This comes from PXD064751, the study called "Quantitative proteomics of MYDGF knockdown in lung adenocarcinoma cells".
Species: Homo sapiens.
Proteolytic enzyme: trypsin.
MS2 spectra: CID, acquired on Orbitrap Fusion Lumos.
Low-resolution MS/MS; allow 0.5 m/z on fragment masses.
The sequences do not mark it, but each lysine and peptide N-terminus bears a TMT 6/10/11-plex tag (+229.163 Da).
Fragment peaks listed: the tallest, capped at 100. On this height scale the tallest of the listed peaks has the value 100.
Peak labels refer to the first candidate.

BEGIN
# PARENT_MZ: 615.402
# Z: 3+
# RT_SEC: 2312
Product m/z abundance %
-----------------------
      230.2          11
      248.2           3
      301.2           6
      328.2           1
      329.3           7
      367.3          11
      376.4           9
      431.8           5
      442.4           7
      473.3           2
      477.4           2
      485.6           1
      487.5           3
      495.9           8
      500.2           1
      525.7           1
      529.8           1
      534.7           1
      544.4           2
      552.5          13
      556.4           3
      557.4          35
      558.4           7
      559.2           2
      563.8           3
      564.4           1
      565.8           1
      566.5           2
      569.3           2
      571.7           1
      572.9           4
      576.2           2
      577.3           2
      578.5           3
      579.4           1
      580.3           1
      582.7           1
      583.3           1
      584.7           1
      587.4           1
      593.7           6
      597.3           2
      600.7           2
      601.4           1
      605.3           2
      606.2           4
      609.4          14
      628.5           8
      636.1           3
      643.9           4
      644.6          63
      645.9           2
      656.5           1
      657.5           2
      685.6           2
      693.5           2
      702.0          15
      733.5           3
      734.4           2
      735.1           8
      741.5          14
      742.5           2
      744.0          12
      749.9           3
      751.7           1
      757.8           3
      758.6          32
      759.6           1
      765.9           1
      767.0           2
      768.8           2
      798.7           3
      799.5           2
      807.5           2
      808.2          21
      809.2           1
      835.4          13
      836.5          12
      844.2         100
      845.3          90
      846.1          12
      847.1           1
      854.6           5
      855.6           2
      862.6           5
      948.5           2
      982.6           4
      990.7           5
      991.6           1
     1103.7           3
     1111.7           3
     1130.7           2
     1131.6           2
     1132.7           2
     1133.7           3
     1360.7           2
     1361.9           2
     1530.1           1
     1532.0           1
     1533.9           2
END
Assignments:
376.4	y1 +K
733.5	y2 +K
367.3	y2(2+)
862.6	y3 +E
431.8	y3(2+)
990.7	y4 +Q
495.9	y4(2+)
1103.7	y5 +I
552.5	y5(2+)
644.6	y7(2+) +AI
702.0	y8(2+) +D
758.6	y9(2+) +L
329.3	b1 +V
442.4	b2 +L
557.4	b3 +D
628.5	b4 +A
741.5	b5 +I
854.6	b6 +I
982.6	b7 +Q
1111.7	b8 +E
556.4	b8(2+)
735.1	b9(2+) +K
558.4	b3 iso1
742.5	b5 iso1
855.6	b6 iso1
991.6	y4 iso1
Best match: VLDAIIQEKK
ID confidence: near certain, 99%
Molecular formula: C76[13C]12H153N16[15N]3O22 | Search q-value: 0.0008 | Protein match: Structural maintenance of chromosomes protein 4 (SMC4, Q9NTJ3) | Location: 599-608 | Neutral mass: 1843.184 Da